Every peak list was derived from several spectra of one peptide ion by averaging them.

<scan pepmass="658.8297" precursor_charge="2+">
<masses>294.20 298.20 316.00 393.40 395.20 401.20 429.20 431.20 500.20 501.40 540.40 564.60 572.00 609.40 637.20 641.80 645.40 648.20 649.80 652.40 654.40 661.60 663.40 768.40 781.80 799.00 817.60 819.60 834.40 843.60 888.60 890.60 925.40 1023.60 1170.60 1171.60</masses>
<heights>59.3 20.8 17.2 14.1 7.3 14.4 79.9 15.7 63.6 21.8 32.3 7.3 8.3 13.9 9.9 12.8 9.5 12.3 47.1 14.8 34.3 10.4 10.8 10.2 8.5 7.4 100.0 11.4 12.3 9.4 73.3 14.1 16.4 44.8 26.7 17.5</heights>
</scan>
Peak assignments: 294.20 (y2); 393.40 (y3); 540.40 (y4); 654.40 (y5); 817.60 (y6); 888.60 (y7); 609.40 (y10++); 316.00 (b3); 429.20 (b4); 500.20 (b5); 663.40 (b6); 1023.60 (b9); 1170.60 (b10); 298.20 (b3-H2O); 645.40 (b6-H2O); 401.20 (a4); 649.80 (prec-H2O++); 501.40 (b5 M+1); 1171.60 (b10 M+1)
Candidates:
  [+42.0106]-GTDLAYNFVFK - 0.99
Modified residues: acetylation on the N-terminus; Molecular formula: C63H89N13O18; Explained intensity: 79%

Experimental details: The sample is from Danio rerio. Fragmentation mode: CID. Fragments were measured at unit resolution, so match them within 0.5 m/z.